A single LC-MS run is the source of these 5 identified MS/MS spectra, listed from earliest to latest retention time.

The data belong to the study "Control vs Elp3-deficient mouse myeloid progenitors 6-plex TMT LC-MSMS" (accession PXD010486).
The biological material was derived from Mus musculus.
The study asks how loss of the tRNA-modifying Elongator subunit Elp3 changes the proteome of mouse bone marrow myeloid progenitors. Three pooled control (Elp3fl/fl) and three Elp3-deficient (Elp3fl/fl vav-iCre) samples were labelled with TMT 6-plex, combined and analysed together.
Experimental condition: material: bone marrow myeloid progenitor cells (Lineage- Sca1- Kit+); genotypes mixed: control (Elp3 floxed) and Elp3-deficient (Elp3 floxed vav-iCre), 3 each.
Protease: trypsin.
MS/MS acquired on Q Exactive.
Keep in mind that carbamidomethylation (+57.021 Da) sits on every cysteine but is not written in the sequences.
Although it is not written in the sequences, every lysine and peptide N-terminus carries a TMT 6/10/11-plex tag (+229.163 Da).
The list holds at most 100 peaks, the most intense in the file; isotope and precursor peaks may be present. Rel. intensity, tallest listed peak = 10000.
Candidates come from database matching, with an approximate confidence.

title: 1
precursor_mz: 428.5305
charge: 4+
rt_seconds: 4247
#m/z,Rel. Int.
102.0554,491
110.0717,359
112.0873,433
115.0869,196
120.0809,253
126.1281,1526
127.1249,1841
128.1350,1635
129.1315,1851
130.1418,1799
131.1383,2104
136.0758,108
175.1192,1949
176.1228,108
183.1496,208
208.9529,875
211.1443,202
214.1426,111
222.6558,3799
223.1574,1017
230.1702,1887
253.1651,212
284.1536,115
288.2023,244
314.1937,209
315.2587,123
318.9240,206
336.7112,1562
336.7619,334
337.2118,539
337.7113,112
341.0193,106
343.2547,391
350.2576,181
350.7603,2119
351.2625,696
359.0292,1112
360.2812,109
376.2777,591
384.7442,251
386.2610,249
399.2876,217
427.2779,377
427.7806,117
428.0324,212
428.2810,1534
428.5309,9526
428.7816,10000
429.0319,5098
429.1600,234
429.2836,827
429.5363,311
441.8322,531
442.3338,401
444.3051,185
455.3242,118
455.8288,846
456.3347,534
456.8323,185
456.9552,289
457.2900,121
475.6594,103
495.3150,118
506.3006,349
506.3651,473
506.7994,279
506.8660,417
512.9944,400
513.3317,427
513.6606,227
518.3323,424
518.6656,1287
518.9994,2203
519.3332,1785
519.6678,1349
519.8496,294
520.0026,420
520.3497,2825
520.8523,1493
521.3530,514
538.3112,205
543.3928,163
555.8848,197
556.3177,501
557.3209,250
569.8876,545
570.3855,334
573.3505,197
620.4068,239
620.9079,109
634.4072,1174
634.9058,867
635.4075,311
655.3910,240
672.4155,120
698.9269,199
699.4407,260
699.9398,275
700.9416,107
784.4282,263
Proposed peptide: LKPLEVELRR 99%
Chemical formula: C72[13C]8H141N19[15N]2O19
Protein's organism: Mus musculus
Precursor neutral mass: 1710.093 Da
Residues the ladder does not order: L8-R9
Fragment ions: {"175.1192": "y1", "444.3051": "y3", "222.6558": "y3++", "573.3505": "y4", "672.4155": "y5", "336.7112": "y5++", "506.3006": "y8++", "456.9552": "y9+++", "343.2547": "b1", "350.7603": "b2++", "399.2876": "b3++", "455.8288": "b4++", "520.3497": "b5++", "569.8876": "b6++", "634.4072": "b7++", "512.9944": "b9+++", "314.1937": "y2-NH3", "214.1426": "y3-NH3++", "556.3177": "y4-NH3", "655.3910": "y5-NH3", "784.4282": "y6-NH3", "315.2587": "a1", "428.5309": "p++++", "183.1496": "internal PL-CO", "211.1443": "internal PL", "102.0554": "immonium E", "112.0873": "immonium R-NH3", "230.1702": "cleaved tag", "126.1281": "reporter", "127.1249": "reporter", "128.1350": "reporter", "129.1315": "reporter", "130.1418": "reporter", "131.1383": "reporter", "176.1228": "y1 isotope", "223.1574": "y3++ isotope", "337.2118": "y5++ isotope", "337.7113": "y5++ 2nd isotope", "351.2625": "b2++ isotope", "428.7816": "p++++ isotope", "429.0319": "p++++ 2nd isotope", "429.2836": "p++++ 3rd isotope", "456.3347": "b4++ isotope", "456.8323": "b4++ 2nd isotope", "457.2900": "y9+++ isotope", "506.7994": "y8++ isotope", "513.3317": "b9+++ isotope", "520.8523": "b5++ isotope", "521.3530": "b5++ 2nd isotope", "557.3209": "y4-NH3 isotope", "570.3855": "b6++ isotope", "634.9058": "b7++ isotope", "635.4075": "b7++ 2nd isotope"}

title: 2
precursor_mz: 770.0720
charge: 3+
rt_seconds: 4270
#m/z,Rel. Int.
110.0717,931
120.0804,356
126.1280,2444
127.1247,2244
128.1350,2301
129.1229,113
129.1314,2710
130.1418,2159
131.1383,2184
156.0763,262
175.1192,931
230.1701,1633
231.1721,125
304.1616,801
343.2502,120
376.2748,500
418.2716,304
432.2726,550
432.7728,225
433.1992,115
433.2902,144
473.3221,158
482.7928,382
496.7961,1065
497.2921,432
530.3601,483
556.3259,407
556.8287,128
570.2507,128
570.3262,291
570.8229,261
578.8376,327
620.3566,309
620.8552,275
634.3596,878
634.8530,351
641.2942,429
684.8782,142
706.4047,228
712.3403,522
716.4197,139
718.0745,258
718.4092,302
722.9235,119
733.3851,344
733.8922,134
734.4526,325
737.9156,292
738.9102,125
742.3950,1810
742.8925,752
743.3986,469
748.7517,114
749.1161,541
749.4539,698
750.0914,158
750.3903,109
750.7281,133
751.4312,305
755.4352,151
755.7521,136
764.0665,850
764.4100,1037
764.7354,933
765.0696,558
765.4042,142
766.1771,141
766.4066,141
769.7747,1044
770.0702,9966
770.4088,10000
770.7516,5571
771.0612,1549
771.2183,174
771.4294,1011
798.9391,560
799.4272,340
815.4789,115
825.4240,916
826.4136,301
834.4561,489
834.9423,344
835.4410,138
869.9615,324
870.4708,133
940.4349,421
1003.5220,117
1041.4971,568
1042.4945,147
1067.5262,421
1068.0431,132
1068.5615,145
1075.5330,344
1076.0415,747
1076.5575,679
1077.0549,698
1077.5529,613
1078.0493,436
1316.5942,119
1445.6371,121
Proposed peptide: KFEEFQTDLAAHEER 99%
Chemical formula: C97[13C]8H160N24[15N]2O32
Protein's organism: Mus musculus
Precursor neutral mass: 2307.194 Da
Residues the ladder does not order: K1-E3
Fragment ions: {"175.1192": "y1", "304.1616": "y2", "433.1992": "y3", "570.2507": "y4", "641.2942": "y5", "712.3403": "y6", "825.4240": "y7", "940.4349": "y8", "1041.4971": "y9", "1316.5942": "y11", "1445.6371": "y12", "432.2726": "b3++", "496.7961": "b4++", "570.3262": "b5++", "634.3596": "b6++", "684.8782": "b7++", "742.3950": "b8++", "798.9391": "b9++", "834.4561": "b10++", "869.9615": "b11++", "1067.5262": "b14++", "733.3851": "b8-H2O++", "764.0665": "p-H2O+++", "770.0702": "p+++", "110.0717": "immonium H", "120.0804": "immonium F", "230.1701": "cleaved tag", "126.1280": "reporter", "127.1247": "reporter", "128.1350": "reporter", "129.1314": "reporter", "130.1418": "reporter", "131.1383": "reporter", "231.1721": "cleaved tag isotope", "432.7728": "b3++ isotope", "570.8229": "b5++ isotope", "733.8922": "b8-H2O++ isotope", "742.8925": "b8++ isotope", "743.3986": "b8++ 2nd isotope", "770.4088": "p+++ isotope", "870.4708": "b11++ isotope", "1042.4945": "y9 isotope"}

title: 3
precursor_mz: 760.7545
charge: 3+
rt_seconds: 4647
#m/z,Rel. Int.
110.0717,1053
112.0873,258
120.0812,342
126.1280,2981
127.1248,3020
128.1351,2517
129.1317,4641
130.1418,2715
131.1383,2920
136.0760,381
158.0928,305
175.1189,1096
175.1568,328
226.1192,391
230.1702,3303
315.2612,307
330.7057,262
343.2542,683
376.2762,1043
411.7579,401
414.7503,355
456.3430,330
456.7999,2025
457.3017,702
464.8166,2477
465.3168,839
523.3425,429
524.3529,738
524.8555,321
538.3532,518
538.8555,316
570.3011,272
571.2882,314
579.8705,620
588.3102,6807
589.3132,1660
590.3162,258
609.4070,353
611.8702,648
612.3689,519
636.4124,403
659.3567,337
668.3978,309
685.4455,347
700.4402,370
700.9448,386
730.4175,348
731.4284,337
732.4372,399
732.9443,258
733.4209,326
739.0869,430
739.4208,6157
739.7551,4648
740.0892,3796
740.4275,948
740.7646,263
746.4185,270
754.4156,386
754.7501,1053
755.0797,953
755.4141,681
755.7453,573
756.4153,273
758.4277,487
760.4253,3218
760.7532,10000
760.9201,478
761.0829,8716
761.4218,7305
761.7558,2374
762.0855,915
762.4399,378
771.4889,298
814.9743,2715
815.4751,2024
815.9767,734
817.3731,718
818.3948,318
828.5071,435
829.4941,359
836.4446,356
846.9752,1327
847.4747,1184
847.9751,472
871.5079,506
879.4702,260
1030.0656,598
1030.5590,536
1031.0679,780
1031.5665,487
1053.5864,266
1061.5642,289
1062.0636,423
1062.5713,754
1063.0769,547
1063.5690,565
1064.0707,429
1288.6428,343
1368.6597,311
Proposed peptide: IIKDFM(ox)IQGGDPTGTGR 99%
Chemical formula: C94[13C]8H168N24[15N]2O30S
Protein's organism: Mus musculus
Precursor neutral mass: 2279.242 Da
Residues the ladder does not order: K3-D4, G9-D11, P12-G16
Fragment ions: {"175.1189": "y1", "588.3102": "y6", "817.3731": "y9", "343.2542": "b1", "456.3430": "b2", "464.8166": "b4++", "538.3532": "b5++", "611.8702": "b6++", "668.3978": "b7++", "732.4372": "b8++", "846.9752": "b11++", "1053.5864": "b16++", "158.0928": "y1-NH3", "570.3011": "y6-H2O", "571.2882": "y6-NH3", "315.2612": "a1", "739.4208": "p-CH4SO+++", "754.7501": "p-H2O+++", "760.7532": "p+++", "112.0873": "immonium R-NH3", "120.0812": "immonium F", "230.1702": "cleaved tag", "126.1280": "reporter", "127.1248": "reporter", "128.1351": "reporter", "129.1317": "reporter", "130.1418": "reporter", "131.1383": "reporter", "465.3168": "b4++ isotope", "538.8555": "b5++ isotope", "589.3132": "y6 isotope", "590.3162": "y6 2nd isotope", "612.3689": "b6++ isotope", "732.9443": "b8++ isotope", "739.7551": "p-CH4SO+++ isotope", "740.0892": "p-CH4SO+++ 2nd isotope", "740.4275": "p-CH4SO+++ 3rd isotope", "755.0797": "p-H2O+++ isotope", "755.4141": "p-H2O+++ 2nd isotope", "755.7453": "p-H2O+++ 3rd isotope", "761.0829": "p+++ isotope", "761.4218": "p+++ 2nd isotope", "761.7558": "p+++ 3rd isotope", "847.4747": "b11++ isotope", "847.9751": "b11++ 2nd isotope"}

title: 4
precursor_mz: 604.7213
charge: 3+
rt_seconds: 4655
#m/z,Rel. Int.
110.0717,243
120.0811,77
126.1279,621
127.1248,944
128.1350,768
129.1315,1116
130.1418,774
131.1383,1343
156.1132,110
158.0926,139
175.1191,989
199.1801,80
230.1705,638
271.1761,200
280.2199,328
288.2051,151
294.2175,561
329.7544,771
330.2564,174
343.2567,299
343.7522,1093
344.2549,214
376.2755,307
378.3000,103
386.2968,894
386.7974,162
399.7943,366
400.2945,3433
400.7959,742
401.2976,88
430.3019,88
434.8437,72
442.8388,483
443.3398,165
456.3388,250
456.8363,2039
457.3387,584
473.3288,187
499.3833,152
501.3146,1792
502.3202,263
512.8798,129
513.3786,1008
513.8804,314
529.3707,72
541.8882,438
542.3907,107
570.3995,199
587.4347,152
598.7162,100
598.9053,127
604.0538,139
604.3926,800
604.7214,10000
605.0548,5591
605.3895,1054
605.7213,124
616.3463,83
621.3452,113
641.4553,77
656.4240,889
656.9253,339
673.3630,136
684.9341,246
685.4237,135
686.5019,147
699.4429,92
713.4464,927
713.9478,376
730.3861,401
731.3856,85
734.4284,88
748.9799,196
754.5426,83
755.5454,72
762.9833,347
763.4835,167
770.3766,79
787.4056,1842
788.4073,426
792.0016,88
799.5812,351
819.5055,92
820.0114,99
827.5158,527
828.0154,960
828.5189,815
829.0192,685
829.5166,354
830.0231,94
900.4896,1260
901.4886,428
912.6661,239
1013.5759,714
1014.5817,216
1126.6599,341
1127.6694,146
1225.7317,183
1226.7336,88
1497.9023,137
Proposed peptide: KVLIIGGGDGGVLR 99%
Chemical formula: C76[13C]8H148N20[15N]2O21
Protein's organism: Mus musculus
Precursor neutral mass: 1811.142 Da
Residues the ladder does not order: none
Fragment ions: {"175.1191": "y1", "288.2051": "y2", "501.3146": "y5", "616.3463": "y6", "673.3630": "y7", "730.3861": "y8", "787.4056": "y9", "900.4896": "y10", "1013.5759": "y11", "1126.6599": "y12", "1225.7317": "y13", "587.4347": "b1", "294.2175": "b1++", "686.5019": "b2", "343.7522": "b2++", "799.5812": "b3", "400.2945": "b3++", "912.6661": "b4", "456.8363": "b4++", "513.3786": "b5++", "541.8882": "b6++", "570.3995": "b7++", "598.9053": "b8++", "656.4240": "b9++", "684.9341": "b10++", "713.4464": "b11++", "762.9833": "b12++", "158.0926": "y1-NH3", "271.1761": "y2-NH3", "770.3766": "y9-NH3", "598.7162": "p-H2O+++", "604.7214": "p+++", "230.1705": "cleaved tag", "126.1279": "reporter", "127.1248": "reporter", "128.1350": "reporter", "129.1315": "reporter", "130.1418": "reporter", "131.1383": "reporter", "344.2549": "b2++ isotope", "400.7959": "b3++ isotope", "401.2976": "b3++ 2nd isotope", "457.3387": "b4++ isotope", "502.3202": "y5 isotope", "513.8804": "b5++ isotope", "542.3907": "b6++ isotope", "605.0548": "p+++ isotope", "605.3895": "p+++ 2nd isotope", "605.7213": "p+++ 3rd isotope", "656.9253": "b9++ isotope", "713.9478": "b11++ isotope", "731.3856": "y8 isotope", "763.4835": "b12++ isotope", "788.4073": "y9 isotope", "901.4886": "y10 isotope", "1014.5817": "y11 isotope", "1127.6694": "y12 isotope", "1226.7336": "y13 isotope"}

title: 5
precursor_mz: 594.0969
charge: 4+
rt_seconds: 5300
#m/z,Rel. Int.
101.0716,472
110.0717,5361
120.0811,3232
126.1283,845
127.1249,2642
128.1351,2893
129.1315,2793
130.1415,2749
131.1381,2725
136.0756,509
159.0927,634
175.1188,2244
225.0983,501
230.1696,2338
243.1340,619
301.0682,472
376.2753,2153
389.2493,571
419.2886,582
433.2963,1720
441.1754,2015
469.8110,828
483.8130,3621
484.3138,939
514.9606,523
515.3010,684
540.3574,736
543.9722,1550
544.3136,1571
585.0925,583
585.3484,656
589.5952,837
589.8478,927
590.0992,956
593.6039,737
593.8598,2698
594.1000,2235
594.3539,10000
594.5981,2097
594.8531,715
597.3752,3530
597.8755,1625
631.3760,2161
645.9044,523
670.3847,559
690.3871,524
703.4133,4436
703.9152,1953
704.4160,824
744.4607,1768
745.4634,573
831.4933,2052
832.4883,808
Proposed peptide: KHLEINPDHSIIETLR 99%
Chemical formula: C100[13C]8H179N27[15N]2O30
Protein's organism: Mus musculus
Precursor neutral mass: 2372.358 Da
Residues the ladder does not order: K1-L3, I12-E13, T14-L15
Fragment ions: {"175.1188": "y1", "389.2493": "y3", "631.3760": "y5", "744.4607": "y6", "831.4933": "y7", "419.2886": "b3++", "483.8130": "b4++", "540.3574": "b5++", "597.3752": "b6++", "645.9044": "b7++", "703.4133": "b8++", "514.9606": "b9+++", "543.9722": "b10+++", "589.5952": "p-H2O++++", "589.8478": "p-NH3++++", "594.1000": "p++++", "225.0983": "internal HS", "243.1340": "internal LE", "110.0717": "immonium H", "230.1696": "cleaved tag", "126.1283": "reporter", "127.1249": "reporter", "128.1351": "reporter", "129.1315": "reporter", "130.1415": "reporter", "131.1381": "reporter", "484.3138": "b4++ isotope", "590.0992": "p-NH3++++ isotope", "597.8755": "b6++ isotope", "703.9152": "b8++ isotope", "704.4160": "b8++ 2nd isotope", "745.4634": "y6 isotope"}